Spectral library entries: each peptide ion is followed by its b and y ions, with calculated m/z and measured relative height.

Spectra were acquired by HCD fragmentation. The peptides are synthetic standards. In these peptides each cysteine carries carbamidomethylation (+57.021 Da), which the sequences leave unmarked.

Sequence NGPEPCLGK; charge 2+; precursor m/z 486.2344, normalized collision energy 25
"147.113","3" [y1]
"172.072","14" [b2]
"204.134","13" [y2]
"269.124","4" [b3]
"287.655","1" [y5++]
"317.218","5" [y3]
"352.176","1" [y6++]
"398.167","5" [b4]
"400.702","100" [y7++]
"429.213","41" [y8++]
"574.302","96" [y5]
"655.250","1" [b6]
"703.344","11" [y6]
"768.334","1" [b7]
"800.397","31" [y7]
"857.419","5" [y8]

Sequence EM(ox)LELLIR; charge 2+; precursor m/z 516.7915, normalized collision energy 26
"175.119","29" [y1]
"257.689","1" [y4++]
"277.085","25" [b2]
"288.203","41" [y2]
"378.753","8" [y6++]
"390.169","6" [b3]
"401.287","75" [y3]
"452.270","8" [y7++]
"514.371","95" [y4]
"519.212","2" [b4]
"632.296","1" [b5]
"643.414","83" [y5]
"745.380","1" [b6]
"756.498","100" [y6]
"858.464","1" [b7]
"903.533","1" [y7]

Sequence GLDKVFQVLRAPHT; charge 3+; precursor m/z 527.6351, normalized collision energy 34
"120.066","33" [y1]
"171.113","74" [b2]
"257.124","24" [y2]
"286.140","19" [b3]
"354.177","22" [y3]
"394.719","5" [b7++]
"397.238","9" [y7++]
"414.235","12" [b4]
"425.214","9" [y4]
"444.253","5" [b8++]
"461.267","31" [y8++]
"513.303","38" [b5]
"534.801","65" [y9++]
"578.846","37" [b10++]
"581.315","20" [y5]
"584.335","69" [y10++]
"614.364","100" [b11++]
"648.383","44" [y11++]
"660.372","15" [b6]
"662.890","37" [b12++]
"694.399","49" [y6]
"705.896","65" [y12++]
"731.420","13" [b13++]
"788.430","11" [b7]
"793.468","40" [y7]
"887.499","6" [b8]
"921.526","36" [y8]
"1068.595","30" [y9]
"1167.663","10" [y10]

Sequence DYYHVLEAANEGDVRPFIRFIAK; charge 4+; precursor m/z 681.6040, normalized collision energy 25
"147.113","18" [y1]
"279.098","17" [b2]
"416.264","23" [y10+++]
"460.711","18" [b7++]
"473.614","8" [y12+++]
"496.230","41" [b8++]
"516.628","12" [y13+++]
"531.748","19" [b9++]
"554.642","46" [y14+++]
"578.321","35" [y15+++]
"579.220","22" [b4]
"588.770","9" [b10++]
"602.000","17" [y16+++]
"623.893","26" [y10++]
"645.015","12" [y17+++]
"653.291","10" [b11++]
"678.288","31" [b5]
"682.709","56" [y18+++]
"709.917","81" [y12++]
"715.732","15" [y19+++]
"761.418","38" [y20+++]
"774.438","56" [y13++]
"791.372","25" [b6]
"815.773","18" [y21+++]
"831.460","100" [y14++]
"859.768","19" [b22+++]
"866.978","29" [y15++]
"902.497","27" [y16++]
"920.415","32" [b7]
"967.018","9" [y17++]
"991.452","39" [b8]
"1023.560","13" [y18++]
"1062.489","21" [b9]

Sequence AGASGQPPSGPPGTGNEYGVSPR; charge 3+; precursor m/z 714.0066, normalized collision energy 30
"175.119","8" [y1]
"200.103","6" [b3]
"272.172","10" [y2]
"287.135","8" [b4]
"344.156","8" [b5]
"359.204","20" [y3]
"458.272","5" [y4]
"472.215","30" [b6]
"515.294","27" [y5]
"569.268","7" [b7]
"617.297","13" [y12++]
"665.823","21" [y13++]
"666.321","16" [b8]
"678.357","30" [y6]
"786.376","14" [y16++]
"807.400","8" [y7]
"810.374","17" [b10]
"834.902","100" [y17++]
"978.464","11" [y9]
"1233.586","9" [y12]